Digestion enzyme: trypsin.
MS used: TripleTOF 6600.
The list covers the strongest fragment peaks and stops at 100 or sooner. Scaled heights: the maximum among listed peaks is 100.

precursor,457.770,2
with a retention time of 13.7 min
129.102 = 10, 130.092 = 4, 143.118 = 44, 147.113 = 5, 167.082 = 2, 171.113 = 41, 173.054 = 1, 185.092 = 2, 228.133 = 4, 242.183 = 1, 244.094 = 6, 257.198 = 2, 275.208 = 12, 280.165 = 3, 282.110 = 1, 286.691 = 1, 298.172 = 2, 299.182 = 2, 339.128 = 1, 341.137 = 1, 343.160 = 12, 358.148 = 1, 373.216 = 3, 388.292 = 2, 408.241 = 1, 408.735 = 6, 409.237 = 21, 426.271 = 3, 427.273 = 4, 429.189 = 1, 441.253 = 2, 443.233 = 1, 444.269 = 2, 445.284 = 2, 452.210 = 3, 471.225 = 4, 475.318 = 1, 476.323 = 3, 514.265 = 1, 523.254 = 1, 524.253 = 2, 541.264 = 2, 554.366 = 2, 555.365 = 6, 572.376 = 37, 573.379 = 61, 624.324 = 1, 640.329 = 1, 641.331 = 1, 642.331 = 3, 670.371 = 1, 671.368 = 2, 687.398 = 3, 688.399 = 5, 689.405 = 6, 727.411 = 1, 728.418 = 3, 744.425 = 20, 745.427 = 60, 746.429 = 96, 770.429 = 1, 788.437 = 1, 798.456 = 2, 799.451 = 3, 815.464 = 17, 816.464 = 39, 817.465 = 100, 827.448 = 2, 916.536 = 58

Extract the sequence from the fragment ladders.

The 2+ precursor at m/z 457.770 corresponds to a neutral mass of 913.525 Da.

y ions read from the C-terminal end; the starting point is water plus a proton (19.018):
y1 147.113: +128.095 = K
y2 275.208: +128.095 = K
y3 388.292: +113.084 = L/I
y4 475.318: +87.026 = S
y5 572.376: +97.058 = P
y6 687.398: +115.022 = D
y7 744.425: +57.027 = G
y8 815.464: +71.039 = A
What remains between the final y ion and the whole peptide (MH+)? 99.07 = V

b series, read from the N-terminus, starting from a proton (1.007):
b2 171.113: +170.106 = maybe A + V, or G + L/I; order not shown
b3 228.133: +57.020 = G
b4 343.160: +115.027 = D
b(n) 640.329: +297.169 = a gap (residues unknown)
Mass difference, last b ion to MH+ minus H2O: 256.19 = possibly K + K

Peptide match VAGDPSIKK; calc. mass 913.523 Da. Caveat: nothing in these steps tells L from I.

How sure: 99%
Peak labels: 129.102 y1-H2O, 143.118 a2, 147.113 y1, 171.113 b2, 228.133 b3, 244.094 AGD internal, 257.198 y2-H2O, 275.208 y2, 286.691 y5++, 343.160 b4, 388.292 y3, 426.271 PSIK internal, 475.318 y4, 554.366 y5-H2O, 572.376 y5, 640.329 b7, 670.371 y6-NH3, 687.398 y6, 744.425 y7, 815.464 y8